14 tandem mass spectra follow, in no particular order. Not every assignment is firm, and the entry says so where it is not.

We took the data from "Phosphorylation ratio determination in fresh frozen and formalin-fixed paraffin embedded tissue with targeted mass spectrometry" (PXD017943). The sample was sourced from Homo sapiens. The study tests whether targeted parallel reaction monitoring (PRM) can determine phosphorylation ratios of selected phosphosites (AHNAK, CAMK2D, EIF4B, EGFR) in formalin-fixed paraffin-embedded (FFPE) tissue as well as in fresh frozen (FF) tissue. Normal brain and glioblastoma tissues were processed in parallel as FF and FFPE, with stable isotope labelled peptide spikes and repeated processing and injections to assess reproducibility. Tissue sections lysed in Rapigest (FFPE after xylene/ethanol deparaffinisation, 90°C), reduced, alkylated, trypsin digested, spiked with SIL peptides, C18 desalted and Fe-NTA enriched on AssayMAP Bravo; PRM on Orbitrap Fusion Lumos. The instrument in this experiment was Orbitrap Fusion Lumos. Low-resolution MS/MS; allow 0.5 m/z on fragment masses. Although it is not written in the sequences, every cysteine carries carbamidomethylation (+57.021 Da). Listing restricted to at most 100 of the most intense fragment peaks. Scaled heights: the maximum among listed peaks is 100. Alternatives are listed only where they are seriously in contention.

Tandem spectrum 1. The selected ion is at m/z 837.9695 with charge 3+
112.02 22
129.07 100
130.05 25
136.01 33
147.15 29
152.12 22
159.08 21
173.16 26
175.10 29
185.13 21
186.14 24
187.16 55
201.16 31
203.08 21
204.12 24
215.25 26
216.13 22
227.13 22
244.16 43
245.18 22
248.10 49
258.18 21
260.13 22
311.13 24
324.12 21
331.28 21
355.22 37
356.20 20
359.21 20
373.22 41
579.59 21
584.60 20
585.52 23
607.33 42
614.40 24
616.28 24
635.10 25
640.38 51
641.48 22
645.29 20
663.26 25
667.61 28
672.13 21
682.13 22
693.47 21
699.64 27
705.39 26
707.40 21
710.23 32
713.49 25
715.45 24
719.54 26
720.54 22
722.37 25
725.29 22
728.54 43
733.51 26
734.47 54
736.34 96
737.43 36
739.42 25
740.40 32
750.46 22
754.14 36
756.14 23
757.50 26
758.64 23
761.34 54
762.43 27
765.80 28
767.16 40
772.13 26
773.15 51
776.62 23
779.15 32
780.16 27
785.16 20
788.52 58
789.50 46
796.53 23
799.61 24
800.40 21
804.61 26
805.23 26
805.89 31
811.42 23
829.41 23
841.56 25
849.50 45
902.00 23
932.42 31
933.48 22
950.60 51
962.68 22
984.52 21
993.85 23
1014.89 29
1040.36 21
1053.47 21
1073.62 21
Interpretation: SDGVKES[+79.9663]SES[+79.9663]T[+79.9663]NTTIEDEDTK
Confidence in the match: very low
Next best: SDGVKES[+79.9663]S[+79.9663]ES[+79.9663]TNTTIEDEDTK - very low; SDGVKES[+79.9663]S[+79.9663]EST[+79.9663]NTTIEDEDTK - very low; SDGVKESS[+79.9663]ES[+79.9663]T[+79.9663]NTTIEDEDTK - very low
The site of the modification is ambiguous.
Neutral mass: 2510.887 Da
Peak assignments for the first candidate: y1 = 147.15; y2 = 248.10; y5 = 607.33; y6 = 736.34; y7 = 849.50; y8 = 950.60; y12++ = 757.50; b2 = 203.08; b3 = 260.13; b4 = 359.21; b5++ = 244.16; b6 = 616.28; y1-H2O = 129.07; b2-H2O = 185.13; a2 = 175.10; y6 13C = 737.43

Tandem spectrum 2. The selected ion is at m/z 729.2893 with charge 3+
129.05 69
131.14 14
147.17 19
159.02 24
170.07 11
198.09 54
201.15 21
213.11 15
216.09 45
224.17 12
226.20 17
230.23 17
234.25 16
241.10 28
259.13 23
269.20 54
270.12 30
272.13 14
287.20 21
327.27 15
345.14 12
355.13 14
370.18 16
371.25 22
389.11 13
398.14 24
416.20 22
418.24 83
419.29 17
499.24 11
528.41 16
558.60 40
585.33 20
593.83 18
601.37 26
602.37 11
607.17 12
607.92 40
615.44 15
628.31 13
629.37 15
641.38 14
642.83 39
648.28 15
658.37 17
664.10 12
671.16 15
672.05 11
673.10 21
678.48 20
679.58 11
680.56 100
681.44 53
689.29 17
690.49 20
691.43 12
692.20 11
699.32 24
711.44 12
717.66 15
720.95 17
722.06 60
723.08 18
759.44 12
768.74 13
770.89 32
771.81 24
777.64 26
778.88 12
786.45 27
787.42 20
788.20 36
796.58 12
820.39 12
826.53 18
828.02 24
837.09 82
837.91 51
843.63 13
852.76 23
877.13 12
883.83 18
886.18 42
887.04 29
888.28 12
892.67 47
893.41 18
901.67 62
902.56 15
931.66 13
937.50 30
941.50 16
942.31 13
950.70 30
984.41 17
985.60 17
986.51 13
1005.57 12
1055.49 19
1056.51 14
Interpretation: AGSAETESATKAS[+79.9663]TDNS[+79.9663]PSSK
Confidence in the match: low
Next best: AGSAETESATKAST[+79.9663]DNS[+79.9663]PSSK - low
The site of the modification is ambiguous.
Neutral mass: 2184.846 Da
Peak assignments for the first candidate: y1 = 147.17; y2 = 234.25; y4 = 418.24; y5 = 585.33; y6 = 699.32; y11++ = 641.38; y14++ = 770.89; y16++ = 886.18; y17++ = 950.70; b2 = 129.05; b3 = 216.09; b4 = 287.20; b5 = 416.20; y9-H3PO4 = 984.41; y12-H3PO4++ = 642.83; y14-H3PO4++ = 722.06; y16-H3PO4++ = 837.09; b3-H2O = 198.09; b4-H2O = 269.20; b5-H2O = 398.14; b6-H2O = 499.24; y4 13C = 419.29

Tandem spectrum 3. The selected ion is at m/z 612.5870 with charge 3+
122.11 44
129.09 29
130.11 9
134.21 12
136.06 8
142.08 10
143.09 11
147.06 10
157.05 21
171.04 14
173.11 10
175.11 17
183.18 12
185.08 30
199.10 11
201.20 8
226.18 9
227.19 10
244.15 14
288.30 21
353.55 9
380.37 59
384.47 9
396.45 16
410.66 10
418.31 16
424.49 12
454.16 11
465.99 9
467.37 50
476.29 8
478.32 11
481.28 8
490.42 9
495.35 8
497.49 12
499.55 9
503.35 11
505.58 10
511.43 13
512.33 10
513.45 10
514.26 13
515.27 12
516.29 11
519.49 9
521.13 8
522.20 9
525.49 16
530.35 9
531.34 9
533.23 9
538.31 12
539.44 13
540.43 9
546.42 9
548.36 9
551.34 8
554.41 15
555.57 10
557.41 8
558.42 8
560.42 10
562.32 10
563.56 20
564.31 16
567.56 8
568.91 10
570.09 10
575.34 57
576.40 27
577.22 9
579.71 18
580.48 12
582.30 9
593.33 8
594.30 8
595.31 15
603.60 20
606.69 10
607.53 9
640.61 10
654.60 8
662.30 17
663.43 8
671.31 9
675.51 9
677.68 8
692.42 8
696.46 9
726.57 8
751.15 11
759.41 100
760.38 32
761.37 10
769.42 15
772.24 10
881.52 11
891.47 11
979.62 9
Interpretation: TS[+79.9663]SKESS[+79.9663]PIPSPTSDR
Confidence in the match: low
Next best: T[+79.9663]SSKESS[+79.9663]PIPSPTSDR - very low; TSSKES[+79.9663]S[+79.9663]PIPSPTSDR - very low; TSS[+79.9663]KESS[+79.9663]PIPSPTSDR - very low
The site of the modification is ambiguous.
Neutral mass: 1834.739 Da
Peak assignments for the first candidate: y1 = 175.11; y4 = 478.32; y5 = 575.34; y6 = 662.30; y7 = 759.41; y7++ = 380.37; y10++ = 568.91; b2-H3PO4 = 171.04; b9-H3PO4++ = 490.42; y5 13C = 576.40; y6 13C = 663.43; y7 13C = 760.38

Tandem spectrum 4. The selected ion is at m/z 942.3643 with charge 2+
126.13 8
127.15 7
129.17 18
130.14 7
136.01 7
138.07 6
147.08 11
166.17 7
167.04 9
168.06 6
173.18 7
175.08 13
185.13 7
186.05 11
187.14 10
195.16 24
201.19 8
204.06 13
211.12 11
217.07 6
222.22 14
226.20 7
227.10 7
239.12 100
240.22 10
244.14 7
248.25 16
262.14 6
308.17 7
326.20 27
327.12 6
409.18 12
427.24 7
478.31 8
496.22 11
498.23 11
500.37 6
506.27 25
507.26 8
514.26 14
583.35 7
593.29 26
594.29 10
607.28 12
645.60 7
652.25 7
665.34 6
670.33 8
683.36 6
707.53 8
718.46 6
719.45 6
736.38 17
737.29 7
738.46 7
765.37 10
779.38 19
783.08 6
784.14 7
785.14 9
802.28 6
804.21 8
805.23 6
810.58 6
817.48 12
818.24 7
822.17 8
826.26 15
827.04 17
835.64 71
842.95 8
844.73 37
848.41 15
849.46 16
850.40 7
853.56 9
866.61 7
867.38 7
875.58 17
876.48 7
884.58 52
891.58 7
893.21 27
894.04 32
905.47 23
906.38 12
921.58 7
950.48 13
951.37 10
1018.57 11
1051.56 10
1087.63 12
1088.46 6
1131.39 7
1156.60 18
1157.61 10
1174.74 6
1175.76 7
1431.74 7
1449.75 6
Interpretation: THSTSS[+79.9663]SLGS[+79.9663]GESPFSR
Confidence in the match: very low
Next best: THSTSSS[+79.9663]LGS[+79.9663]GESPFSR - very low; THSTS[+79.9663]SSLGS[+79.9663]GESPFSR - very low
The site of the modification is ambiguous.
Neutral mass: 1882.714 Da
Peak assignments for the first candidate: y1 = 175.08; y2 = 262.14; y4 = 506.27; y5 = 593.29; y7 = 779.38; b2 = 239.12; b3 = 326.20; b4 = 427.24; b5 = 514.26; y2-H2O = 244.14; y8-H3PO4 = 848.41; y9-H3PO4 = 905.47; y10-H3PO4 = 1018.57; y16-H3PO4++ = 842.95; b3-H2O = 308.17; b5-H2O = 496.22; b6-H3PO4 = 583.35; b7-H3PO4 = 670.33; a2 = 211.12; y3 or b4-H2O = 409.18; y4 13C = 507.26; y5 13C = 594.29; y9-H3PO4 13C = 906.38

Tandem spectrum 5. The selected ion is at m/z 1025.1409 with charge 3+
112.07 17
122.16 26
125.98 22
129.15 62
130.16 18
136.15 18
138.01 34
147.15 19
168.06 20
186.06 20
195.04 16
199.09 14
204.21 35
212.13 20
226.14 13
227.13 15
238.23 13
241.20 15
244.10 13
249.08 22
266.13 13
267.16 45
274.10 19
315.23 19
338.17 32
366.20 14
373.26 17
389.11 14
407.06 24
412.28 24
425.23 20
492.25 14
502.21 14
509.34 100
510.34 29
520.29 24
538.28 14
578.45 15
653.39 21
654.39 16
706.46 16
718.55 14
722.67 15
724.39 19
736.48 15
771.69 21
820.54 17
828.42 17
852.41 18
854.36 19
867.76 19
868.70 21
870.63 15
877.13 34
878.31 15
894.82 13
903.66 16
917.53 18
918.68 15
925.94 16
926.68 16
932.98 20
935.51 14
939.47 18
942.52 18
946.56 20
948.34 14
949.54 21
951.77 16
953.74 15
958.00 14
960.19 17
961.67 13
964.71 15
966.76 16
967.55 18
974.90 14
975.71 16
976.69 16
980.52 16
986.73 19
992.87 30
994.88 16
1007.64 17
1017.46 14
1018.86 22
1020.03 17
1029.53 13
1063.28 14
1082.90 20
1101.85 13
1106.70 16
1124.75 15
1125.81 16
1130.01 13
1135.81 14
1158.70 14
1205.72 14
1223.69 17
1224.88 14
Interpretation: EHASIDAQSGAGVPNPSTSAS[+79.9663]PKKS[+79.9663]PPPAK
Confidence in the match: low
Next best: EHASIDAQSGAGVPNPSTS[+79.9663]AS[+79.9663]PKKSPPPAK - very low; EHASIDAQSGAGVPNPSTS[+79.9663]ASPKKS[+79.9663]PPPAK - very low; EHASIDAQSGAGVPNPS[+79.9663]TSAS[+79.9663]PKKSPPPAK - very low
The site of the modification is ambiguous.
Neutral mass: 3072.401 Da
Peak assignments for the first candidate: y1 = 147.15; y3 = 315.23; y4 = 412.28; y5 = 509.34; y9 = 1029.53; y15++ = 820.54; y17++ = 925.94; y18++ = 975.71; b2 = 267.16; b3 = 338.17; b4 = 425.23; b5 = 538.28; b6 = 653.39; b7 = 724.39; b8 = 852.41; b13 = 1223.69; b23++ = 1135.81; y1-H2O = 129.15; y6-H3PO4 = 578.45; y7-H3PO4 = 706.46; b5-H2O = 520.29; y17-H3PO4++ or y16++ = 877.13; b9 or b20++ = 939.47; y5 13C = 510.34; b13 13C = 1224.88

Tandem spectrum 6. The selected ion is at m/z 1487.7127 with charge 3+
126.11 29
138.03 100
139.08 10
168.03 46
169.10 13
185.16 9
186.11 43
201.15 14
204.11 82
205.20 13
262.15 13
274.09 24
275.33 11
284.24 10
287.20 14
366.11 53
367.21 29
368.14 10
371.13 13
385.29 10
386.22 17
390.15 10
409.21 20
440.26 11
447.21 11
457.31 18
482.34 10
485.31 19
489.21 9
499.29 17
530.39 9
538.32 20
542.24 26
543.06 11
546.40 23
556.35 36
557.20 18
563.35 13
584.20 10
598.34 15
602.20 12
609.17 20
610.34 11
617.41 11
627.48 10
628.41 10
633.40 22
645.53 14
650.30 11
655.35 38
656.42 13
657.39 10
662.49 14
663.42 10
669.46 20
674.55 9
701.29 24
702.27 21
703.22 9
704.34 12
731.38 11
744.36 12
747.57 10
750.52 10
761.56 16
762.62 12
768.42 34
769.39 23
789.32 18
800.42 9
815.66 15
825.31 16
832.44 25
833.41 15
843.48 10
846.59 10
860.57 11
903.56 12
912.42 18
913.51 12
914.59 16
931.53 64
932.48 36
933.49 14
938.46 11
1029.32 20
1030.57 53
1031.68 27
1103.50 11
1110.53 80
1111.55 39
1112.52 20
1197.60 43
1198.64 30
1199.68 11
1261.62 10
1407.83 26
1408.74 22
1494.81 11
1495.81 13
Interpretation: unknown
Neutral mass: 4460.116 Da

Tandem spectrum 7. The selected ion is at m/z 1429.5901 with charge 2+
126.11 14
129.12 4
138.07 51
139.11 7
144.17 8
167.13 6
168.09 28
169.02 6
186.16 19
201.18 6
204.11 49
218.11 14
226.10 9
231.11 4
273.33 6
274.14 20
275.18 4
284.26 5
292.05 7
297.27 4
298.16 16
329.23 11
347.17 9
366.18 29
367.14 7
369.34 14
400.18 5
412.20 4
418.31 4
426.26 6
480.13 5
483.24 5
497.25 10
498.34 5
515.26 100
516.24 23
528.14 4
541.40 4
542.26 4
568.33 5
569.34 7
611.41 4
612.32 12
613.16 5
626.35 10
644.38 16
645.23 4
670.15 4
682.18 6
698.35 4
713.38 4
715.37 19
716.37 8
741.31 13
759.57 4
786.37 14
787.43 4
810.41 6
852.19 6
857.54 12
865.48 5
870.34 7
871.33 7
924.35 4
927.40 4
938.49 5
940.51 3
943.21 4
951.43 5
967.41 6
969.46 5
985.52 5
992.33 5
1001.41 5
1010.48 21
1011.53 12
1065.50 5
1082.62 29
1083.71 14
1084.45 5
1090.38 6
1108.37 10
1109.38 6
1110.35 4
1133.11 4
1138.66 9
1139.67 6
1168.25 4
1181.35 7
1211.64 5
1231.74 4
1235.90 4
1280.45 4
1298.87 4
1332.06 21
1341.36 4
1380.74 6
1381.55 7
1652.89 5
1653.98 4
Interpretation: AEGAAT[+79.9663]EEEGT[+79.9663]PKESEPQAAAEPAEAK
Confidence in the match: very low
Next best: AEGAAT[+79.9663]EEEGTPKES[+79.9663]EPQAAAEPAEAK - very low; AEGAATEEEGT[+79.9663]PKES[+79.9663]EPQAAAEPAEAK - very low
The site of the modification is ambiguous.
Neutral mass: 2857.166 Da
Peak assignments for the first candidate: y2 = 218.11; y3 = 347.17; y4 = 418.31; y5 = 515.26; y6 = 644.38; y7 = 715.37; y8 = 786.37; y9 = 857.54; y10 = 985.52; y11 = 1082.62; y12 = 1211.64; y16 = 1652.89; y19++ = 1010.48; b4 = 329.23; y1-H2O = 129.12; y5-H2O = 497.25; y6-H2O = 626.35; y7-NH3 = 698.35; y11-NH3 = 1065.50; b6-H3PO4 = 483.24; b7-H3PO4 = 612.32; b8-H3PO4 = 741.31; b9-H3PO4 = 870.34; b10-H3PO4 = 927.40; b11-H3PO4 = 1108.37; a7 = 682.18; a9 = 940.51; y5 13C = 516.24; b7-H3PO4 13C = 613.16; y6 13C = 645.23; y7 13C = 716.37; y8 13C = 787.43; y11 13C = 1083.71; b11-H3PO4 13C = 1109.38; y16 13C = 1653.98

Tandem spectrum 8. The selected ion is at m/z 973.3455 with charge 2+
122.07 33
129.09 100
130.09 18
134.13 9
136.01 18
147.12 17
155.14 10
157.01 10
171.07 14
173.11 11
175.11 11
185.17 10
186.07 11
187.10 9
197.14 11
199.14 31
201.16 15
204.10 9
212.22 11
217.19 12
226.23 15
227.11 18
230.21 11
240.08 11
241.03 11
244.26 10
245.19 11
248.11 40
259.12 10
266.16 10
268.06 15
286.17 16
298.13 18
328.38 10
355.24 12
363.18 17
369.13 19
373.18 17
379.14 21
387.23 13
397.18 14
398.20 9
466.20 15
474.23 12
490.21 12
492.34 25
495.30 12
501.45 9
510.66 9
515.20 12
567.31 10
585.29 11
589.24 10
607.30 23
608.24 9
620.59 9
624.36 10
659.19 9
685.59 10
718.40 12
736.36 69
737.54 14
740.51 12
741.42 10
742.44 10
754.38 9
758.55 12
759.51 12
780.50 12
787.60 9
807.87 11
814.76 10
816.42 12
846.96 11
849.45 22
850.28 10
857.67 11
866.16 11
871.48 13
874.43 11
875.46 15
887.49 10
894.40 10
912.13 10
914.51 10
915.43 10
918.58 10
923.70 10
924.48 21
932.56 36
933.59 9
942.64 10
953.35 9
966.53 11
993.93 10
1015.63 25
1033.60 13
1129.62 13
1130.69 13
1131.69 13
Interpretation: no confident match
Neutral mass: 1944.676 Da

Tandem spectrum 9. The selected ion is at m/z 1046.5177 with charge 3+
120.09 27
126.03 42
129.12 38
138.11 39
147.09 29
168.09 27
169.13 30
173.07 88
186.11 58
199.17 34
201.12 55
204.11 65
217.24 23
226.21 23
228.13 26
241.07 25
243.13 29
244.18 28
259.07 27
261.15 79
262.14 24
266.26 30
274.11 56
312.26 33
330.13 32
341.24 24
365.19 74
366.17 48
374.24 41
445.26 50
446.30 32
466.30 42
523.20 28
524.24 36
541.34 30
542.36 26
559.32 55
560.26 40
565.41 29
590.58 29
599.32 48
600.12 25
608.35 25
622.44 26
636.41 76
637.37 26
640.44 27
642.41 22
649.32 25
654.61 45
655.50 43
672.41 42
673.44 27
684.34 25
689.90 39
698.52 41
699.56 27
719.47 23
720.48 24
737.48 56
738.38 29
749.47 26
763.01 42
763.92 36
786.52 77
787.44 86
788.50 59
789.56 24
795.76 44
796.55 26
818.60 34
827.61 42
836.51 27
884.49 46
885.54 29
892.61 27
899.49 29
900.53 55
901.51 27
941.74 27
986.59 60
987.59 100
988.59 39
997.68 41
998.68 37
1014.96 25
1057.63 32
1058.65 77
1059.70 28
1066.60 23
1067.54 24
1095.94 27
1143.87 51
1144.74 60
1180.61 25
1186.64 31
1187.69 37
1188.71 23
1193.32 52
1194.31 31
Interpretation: TVPPAVTGITFLSGGQS[+79.9663]EEEASINLNAINK
Confidence in the match: low
Next best: TVPPAVTGITFLS[+79.9663]GGQSEEEASINLNAINK - very low; TVPPAVTGIT[+79.9663]FLSGGQSEEEASINLNAINK - very low
The site of the modification is ambiguous.
Neutral mass: 3136.531 Da
Peak assignments for the first candidate: y1 = 147.09; y2 = 261.15; y3 = 374.24; y4 = 445.26; y5 = 559.32; y6 = 672.41; y7 = 786.52; y8 = 899.49; y9 = 986.59; y10 = 1057.63; y11 = 1186.64; b2 = 201.12; b5 = 466.30; b6 = 565.41; b9 = 836.51; y1-H2O = 129.12; y2-H2O = 243.13; y5-H2O = 541.34; b11-H2O = 1066.60; a2 = 173.07; b21-H2O++ or b11-NH3 = 1067.54; imm(F) = 120.09

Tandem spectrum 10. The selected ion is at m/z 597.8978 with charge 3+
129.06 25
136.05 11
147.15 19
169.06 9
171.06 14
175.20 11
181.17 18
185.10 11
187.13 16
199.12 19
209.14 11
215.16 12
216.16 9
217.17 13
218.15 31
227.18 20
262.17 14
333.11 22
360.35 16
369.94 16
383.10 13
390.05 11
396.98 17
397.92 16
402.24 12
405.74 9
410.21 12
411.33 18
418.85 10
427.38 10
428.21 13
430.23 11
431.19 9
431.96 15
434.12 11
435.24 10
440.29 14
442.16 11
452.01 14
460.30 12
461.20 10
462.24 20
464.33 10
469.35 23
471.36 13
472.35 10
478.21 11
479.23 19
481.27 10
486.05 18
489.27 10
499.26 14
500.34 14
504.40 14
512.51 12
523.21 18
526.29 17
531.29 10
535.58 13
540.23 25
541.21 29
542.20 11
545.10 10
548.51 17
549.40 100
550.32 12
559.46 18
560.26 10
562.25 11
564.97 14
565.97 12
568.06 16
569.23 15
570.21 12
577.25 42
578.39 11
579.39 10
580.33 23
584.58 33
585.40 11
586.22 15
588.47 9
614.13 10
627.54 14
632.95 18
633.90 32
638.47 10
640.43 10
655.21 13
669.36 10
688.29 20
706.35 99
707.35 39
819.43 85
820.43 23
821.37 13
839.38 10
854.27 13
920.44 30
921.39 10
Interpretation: ESSDS[+79.9663]ANTTIEDEDAK
Confidence in the match: low
Next best: ESS[+79.9663]DSANTTIEDEDAK - very low; ES[+79.9663]SDSANTTIEDEDAK - very low; ESSDSANT[+79.9663]TIEDEDAK - very low
The site of the modification is ambiguous.
Neutral mass: 1790.672 Da
Peak assignments for the first candidate: y1 = 147.15; y2 = 218.15; y3 = 333.11; y4 = 462.24; y5 = 577.25; y6 = 706.35; y7 = 819.43; y8 = 920.44; b2 = 217.17; b5 = 586.22; y6-H2O = 688.29; b2-H2O = 199.12; y5 13C = 578.39; y6 13C = 707.35; y7 13C = 820.43; y8 13C = 921.39

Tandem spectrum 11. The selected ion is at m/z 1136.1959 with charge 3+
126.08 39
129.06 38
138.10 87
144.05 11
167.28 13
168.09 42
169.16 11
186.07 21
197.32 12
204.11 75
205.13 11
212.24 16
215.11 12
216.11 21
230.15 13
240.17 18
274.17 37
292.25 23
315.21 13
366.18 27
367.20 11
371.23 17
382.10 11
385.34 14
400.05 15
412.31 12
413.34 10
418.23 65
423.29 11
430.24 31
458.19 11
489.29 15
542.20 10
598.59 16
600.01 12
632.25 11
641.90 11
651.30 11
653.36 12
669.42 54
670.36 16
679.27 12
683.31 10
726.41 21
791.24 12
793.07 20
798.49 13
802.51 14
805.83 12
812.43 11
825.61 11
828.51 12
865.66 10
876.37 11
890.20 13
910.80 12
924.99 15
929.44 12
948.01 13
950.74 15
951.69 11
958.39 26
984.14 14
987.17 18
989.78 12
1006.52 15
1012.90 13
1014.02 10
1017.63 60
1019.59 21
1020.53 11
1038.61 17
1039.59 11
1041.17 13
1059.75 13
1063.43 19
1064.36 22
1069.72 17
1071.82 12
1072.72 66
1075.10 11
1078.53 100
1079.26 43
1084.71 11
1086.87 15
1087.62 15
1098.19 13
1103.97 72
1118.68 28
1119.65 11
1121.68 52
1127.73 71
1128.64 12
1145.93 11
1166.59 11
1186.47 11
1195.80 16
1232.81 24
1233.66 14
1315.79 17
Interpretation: unassigned
Neutral mass: 3405.566 Da

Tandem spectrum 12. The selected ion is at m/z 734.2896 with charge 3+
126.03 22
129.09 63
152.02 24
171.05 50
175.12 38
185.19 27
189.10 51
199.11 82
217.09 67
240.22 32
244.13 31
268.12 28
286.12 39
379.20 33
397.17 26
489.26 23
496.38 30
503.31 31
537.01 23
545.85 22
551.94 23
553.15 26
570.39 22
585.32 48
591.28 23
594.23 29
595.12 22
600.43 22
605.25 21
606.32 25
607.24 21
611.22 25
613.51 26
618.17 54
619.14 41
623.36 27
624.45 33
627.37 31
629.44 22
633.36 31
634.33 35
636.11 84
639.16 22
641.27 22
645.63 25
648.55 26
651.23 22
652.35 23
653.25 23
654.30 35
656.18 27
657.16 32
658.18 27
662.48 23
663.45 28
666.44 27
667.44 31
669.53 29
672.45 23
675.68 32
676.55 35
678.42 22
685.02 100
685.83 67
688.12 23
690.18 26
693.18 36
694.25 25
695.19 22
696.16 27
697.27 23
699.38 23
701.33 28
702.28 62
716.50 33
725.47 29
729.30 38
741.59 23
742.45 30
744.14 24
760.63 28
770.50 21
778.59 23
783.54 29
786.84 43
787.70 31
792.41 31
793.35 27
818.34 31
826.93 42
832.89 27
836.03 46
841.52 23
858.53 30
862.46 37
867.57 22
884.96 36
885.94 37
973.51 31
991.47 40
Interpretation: ESSESTNT[+79.9663]T[+79.9663]IEDEDTKVR
Confidence in the match: medium
Next best: ESSEST[+79.9663]NTT[+79.9663]IEDEDTKVR - very low; ESSES[+79.9663]TNTT[+79.9663]IEDEDTKVR - very low
The site of the modification is ambiguous.
Neutral mass: 2199.847 Da
Peak assignments for the first candidate: y1 = 175.12; y4 = 503.31; y7 = 862.46; y8 = 991.47; y13++ = 841.52; y14++ = 884.96; b2 = 217.09; b13++ = 792.41; b2-H2O = 199.11; b3-H2O = 286.12; b8-H3PO4 = 818.34; a2 = 189.10

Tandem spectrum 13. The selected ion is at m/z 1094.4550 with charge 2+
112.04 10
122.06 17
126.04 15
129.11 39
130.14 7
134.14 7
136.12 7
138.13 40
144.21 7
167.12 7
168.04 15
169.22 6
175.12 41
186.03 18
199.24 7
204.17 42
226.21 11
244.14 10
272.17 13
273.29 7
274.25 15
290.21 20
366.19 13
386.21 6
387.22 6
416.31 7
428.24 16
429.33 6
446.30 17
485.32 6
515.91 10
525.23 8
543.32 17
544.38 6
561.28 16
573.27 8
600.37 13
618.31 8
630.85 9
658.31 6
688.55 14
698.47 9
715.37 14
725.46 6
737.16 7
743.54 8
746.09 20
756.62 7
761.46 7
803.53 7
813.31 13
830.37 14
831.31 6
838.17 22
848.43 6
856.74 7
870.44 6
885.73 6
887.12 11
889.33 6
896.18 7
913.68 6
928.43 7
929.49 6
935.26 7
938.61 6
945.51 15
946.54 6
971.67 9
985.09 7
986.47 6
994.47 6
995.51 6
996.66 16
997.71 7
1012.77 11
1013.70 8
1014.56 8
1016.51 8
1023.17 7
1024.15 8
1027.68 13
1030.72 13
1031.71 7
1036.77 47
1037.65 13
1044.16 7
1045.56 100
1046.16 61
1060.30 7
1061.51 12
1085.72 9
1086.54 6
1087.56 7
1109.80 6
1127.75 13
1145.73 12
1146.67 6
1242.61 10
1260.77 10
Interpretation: TAKDS[+79.9663]DDDDDVAVTVDRDR
Confidence in the match: high
Calculated mass: 2186.8965 Da; Intensity explained: 43%; Neutral mass: 2186.895 Da
Peak assignments: y1 = 175.12; y2 = 290.21; y3 = 446.30; y4 = 561.28; y6 = 761.46; y9 = 1030.72; y9++ = 515.91; y10 = 1145.73; y10++ = 573.27; y11 = 1260.77; y11++ = 630.85; y12++ = 688.55; y13++ = 746.09; y14++ = 803.53; y15++ = 887.12; b4 = 416.31; b6 = 698.47; b7 = 813.31; b8 = 928.43; y2-H2O = 272.17; y3-H2O = 428.24; y4-H2O = 543.32; y6-H2O = 743.54; y11-H2O = 1242.61; y15-H3PO4++ = 838.17; b5-H3PO4 = 485.32; b6-H3PO4 = 600.37; b7-H3PO4 = 715.37; b8-H3PO4 = 830.37; b9-H3PO4 = 945.51; b10-H3PO4 = 1060.30; p-H3PO4++ = 1045.56; p-H2O++ = 1085.72; b8-H3PO4 13C = 831.31; b9-H3PO4 13C = 946.54; y9 13C = 1031.71; y10 13C = 1146.67

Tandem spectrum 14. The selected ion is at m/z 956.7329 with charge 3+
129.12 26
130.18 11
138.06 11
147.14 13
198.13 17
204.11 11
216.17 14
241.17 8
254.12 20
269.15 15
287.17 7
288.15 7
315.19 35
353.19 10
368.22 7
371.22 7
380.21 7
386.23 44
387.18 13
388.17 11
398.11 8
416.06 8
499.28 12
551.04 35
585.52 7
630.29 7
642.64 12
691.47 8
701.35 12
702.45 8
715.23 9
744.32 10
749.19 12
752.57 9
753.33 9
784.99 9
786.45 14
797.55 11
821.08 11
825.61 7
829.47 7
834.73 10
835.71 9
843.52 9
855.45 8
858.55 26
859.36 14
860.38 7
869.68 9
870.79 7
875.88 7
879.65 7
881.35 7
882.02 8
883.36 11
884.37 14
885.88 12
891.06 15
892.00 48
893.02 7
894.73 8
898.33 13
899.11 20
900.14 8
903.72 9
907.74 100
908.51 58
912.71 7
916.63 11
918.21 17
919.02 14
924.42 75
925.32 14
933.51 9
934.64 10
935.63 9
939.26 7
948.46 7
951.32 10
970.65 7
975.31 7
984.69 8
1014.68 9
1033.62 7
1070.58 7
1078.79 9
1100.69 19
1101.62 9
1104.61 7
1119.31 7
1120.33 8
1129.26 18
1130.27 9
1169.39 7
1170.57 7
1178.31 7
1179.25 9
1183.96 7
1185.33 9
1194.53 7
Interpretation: AGSAETESATKAS[+79.9663]TDNS[+79.9663]PSSKAEDAPAK
Confidence in the match: low
Next best: AGSAETESATKAST[+79.9663]DNS[+79.9663]PSSKAEDAPAK - very low; AGSAETES[+79.9663]ATKASTDNS[+79.9663]PSSKAEDAPAK - very low; AGSAET[+79.9663]ESATKASTDNS[+79.9663]PSSKAEDAPAK - very low
The site of the modification is ambiguous.
Neutral mass: 2867.177 Da
Peak assignments for the first candidate: y1 = 147.14; y3 = 315.19; y4 = 386.23; y6 = 630.29; y7 = 701.35; y8 = 829.47; y9 = 916.63; y11 = 1100.69; y11++ = 551.04; y13++ = 691.47; y14++ = 749.19; y22+++ = 784.99; b2 = 129.12; b3 = 216.17; b4 = 287.17; b11 = 1033.62; b12 = 1104.61; b15++ = 744.32; b22++ = 1120.33; y4-H2O = 368.22; y12-H3PO4++ = 585.52; y17-H3PO4++ = 869.68; y23-H3PO4++ = 1178.31; b3-H2O = 198.13; b4-H2O = 269.15; b5-H2O = 398.11; b6-H2O = 499.28; b9-H2O = 786.45; b16-H3PO4++ = 752.57; b18++ or y18-H3PO4++ = 933.51; p-H3PO4+++ = 924.42; y4 13C = 387.18; y11 13C = 1101.62